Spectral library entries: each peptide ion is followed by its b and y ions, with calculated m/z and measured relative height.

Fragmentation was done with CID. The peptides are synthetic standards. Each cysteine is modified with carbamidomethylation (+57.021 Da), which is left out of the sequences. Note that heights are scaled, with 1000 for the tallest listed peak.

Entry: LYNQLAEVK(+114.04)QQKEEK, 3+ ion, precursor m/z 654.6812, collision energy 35
277.1547=30 b2
519.2562=20 b4
565.8118=20 y8(2+)
630.3331=30 y9(2+)
632.3402=20 b5
665.8517=120 y10(2+)
722.3937=80 y11(2+)
786.4230=60 y12(2+)
843.9441=1000 b13(2+)
924.9761=150 y14(2+)
931.4883=30 b8

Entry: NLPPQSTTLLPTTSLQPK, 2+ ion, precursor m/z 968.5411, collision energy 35
854.9776=1000 y16(2+)
871.4883=100 y8
911.5197=10 y17(2+)
952.5098=20 b9
984.5724=40 y9
1065.5939=40 b10
1198.7042=10 y11

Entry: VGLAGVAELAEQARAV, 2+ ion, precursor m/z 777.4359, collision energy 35
345.2245=100 y3
398.2398=40 b5
416.2616=110 y4
497.3082=70 b6
544.3202=100 y5
568.3453=40 b7
578.8196=50 y11(2+)
642.8489=20 y13(2+)
673.3628=190 y6
683.3779=1000 b14(2+)
697.3879=80 b8
699.3910=50 y14(2+)
718.8964=690 b15(2+)
727.9017=30 y15(2+)
744.3999=180 y7
810.4720=110 b9
857.4839=100 y8
881.5091=130 b10
986.5266=130 y9
1010.5517=90 b11
1057.5636=250 y10
1138.6102=100 b12
1156.6321=30 y11
1209.6473=150 b13
1213.6536=70 y12
1284.6907=10 y13

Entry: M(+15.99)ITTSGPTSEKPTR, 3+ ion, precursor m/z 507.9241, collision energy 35
261.1267=70 b2
362.1744=30 b3
373.2194=10 y3
458.2484=20 y8(2+)
486.7591=550 y9(2+)
530.2751=100 y10(2+)
580.7990=130 y11(2+)
631.3228=1000 y12(2+)
687.8648=40 y13(2+)

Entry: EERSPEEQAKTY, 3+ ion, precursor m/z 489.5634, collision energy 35
182.0812=326 y1
259.0925=61 b2
283.1288=490 y2
305.6634=265 y5(2+)
364.6641=82 b6(2+)
370.1847=408 y6(2+)
411.2238=877 y3
415.1936=41 b3
429.1854=265 b7(2+)
434.7060=82 y7(2+)
482.2609=1000 y4
483.2324=388 y8(2+)
502.2256=20 b4
528.7333=61 b9(2+)
592.7808=102 b10(2+)
599.2784=20 b5
604.7990=102 y10(2+)
610.3195=918 y5
643.3046=204 b11(2+)
728.3210=82 b6
739.3621=388 y6
857.3635=41 b7

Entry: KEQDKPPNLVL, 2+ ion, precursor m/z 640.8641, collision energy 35
231.1703=10 y2
258.1448=30 b2
386.2034=30 b3
448.2660=10 y8(2+)
469.2405=50 b8(2+)
501.2303=260 b4
512.2953=20 y9(2+)
525.7825=180 b9(2+)
555.3501=30 y5
575.3168=1000 b10(2+)
576.8166=20 y10(2+)
629.3253=400 b5
652.4028=410 y6
726.3781=30 b6
780.4978=180 y7
823.4308=10 b7
895.5247=70 y8
937.4738=30 b8
1023.5833=80 y9
1050.5579=40 b9
1152.6259=180 y10

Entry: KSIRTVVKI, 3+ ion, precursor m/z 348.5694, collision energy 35
132.1019=30 y1
343.2214=1000 b6(2+)
392.7556=20 b7(2+)
414.7869=30 y7(2+)
456.8031=50 b8(2+)
458.3337=340 y4

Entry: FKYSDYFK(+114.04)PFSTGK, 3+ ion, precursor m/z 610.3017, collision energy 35
276.1707=60 b2
305.1819=20 y3
318.6712=130 y6(2+)
392.2140=50 y4
439.2340=160 b3
476.2160=20 b7(2+)
513.2744=80 y8(2+)
526.2660=20 b4
539.2824=50 y5
594.8060=270 y9(2+)
597.2849=570 b8(2+)
636.3351=1000 y6
641.2930=150 b5
645.8113=20 b9(2+)
652.3195=30 y10(2+)
695.8355=30 y11(2+)
719.3455=50 b10(2+)
762.8615=30 b11(2+)
777.3672=360 y12(2+)
804.3563=90 b6
813.3854=20 b12(2+)
841.4147=20 y13(2+)
841.8961=20 b13(2+)
878.4730=80 y7
951.4247=100 b7
1025.5415=20 y8
1193.5626=40 b8

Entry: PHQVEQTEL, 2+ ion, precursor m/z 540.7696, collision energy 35
235.1190=50 b2
261.1445=40 y2
360.1772=40 b6(2+)
362.1922=120 y3
363.1775=60 b3
410.7010=90 b7(2+)
462.2459=210 b4
475.2223=1000 b8(2+)
490.2508=110 y4
591.2885=190 b5
619.2933=80 y5
718.3618=20 y6
719.3471=400 b6
820.3948=230 b7
846.4203=20 y7
949.4374=150 b8